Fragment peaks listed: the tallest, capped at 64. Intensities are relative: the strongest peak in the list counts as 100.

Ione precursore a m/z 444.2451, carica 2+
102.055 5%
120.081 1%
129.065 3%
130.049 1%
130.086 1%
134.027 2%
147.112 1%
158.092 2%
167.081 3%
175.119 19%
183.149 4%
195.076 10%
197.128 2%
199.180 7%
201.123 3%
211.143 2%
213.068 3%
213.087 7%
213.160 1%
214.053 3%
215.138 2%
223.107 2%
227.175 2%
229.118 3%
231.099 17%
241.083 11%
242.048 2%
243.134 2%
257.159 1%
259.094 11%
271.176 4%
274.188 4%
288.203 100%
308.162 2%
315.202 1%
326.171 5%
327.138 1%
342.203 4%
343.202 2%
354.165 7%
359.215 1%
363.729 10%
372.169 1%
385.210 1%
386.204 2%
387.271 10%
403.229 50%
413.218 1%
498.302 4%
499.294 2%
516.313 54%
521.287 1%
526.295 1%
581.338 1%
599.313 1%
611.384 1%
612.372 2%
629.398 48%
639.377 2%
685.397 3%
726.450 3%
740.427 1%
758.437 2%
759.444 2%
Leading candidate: EELLDIR
Posterior probability: 99%
Modifications: none; Monoisotopic mass: 886.4760 Da; Mass error: -0.4 ppm; Bonds covered: 6 of 6; Measured neutral mass: 886.476 Da; Order not fixed by the main ion series: none
Annotated peaks:
y2: 288.203
y4: 516.313
y3: 403.229
y5: 629.398
y1: 175.119
a2: 231.099
b2: 259.094
b2-18: 241.083
b3-18: 354.165
LL-28 internal: 199.180
a1: 102.055
LLD internal: 342.203
y2-17: 271.176
y4-18: 498.302
LD-28 internal: 201.123
LD internal: 229.118
y1-17: 158.092
LL internal: 227.175
y6: 758.437
EL internal: 243.134
y5-17: 612.372
y3-17: 386.204
EL-28 internal: 215.138
y6-18: 740.427
y5-18: 611.384
y5^2: 315.202

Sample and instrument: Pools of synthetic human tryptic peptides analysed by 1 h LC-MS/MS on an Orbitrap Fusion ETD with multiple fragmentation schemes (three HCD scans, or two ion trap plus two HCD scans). The sample: run type: standard. Peptide fragmentation: HCD. These are synthetic peptides, not a digest.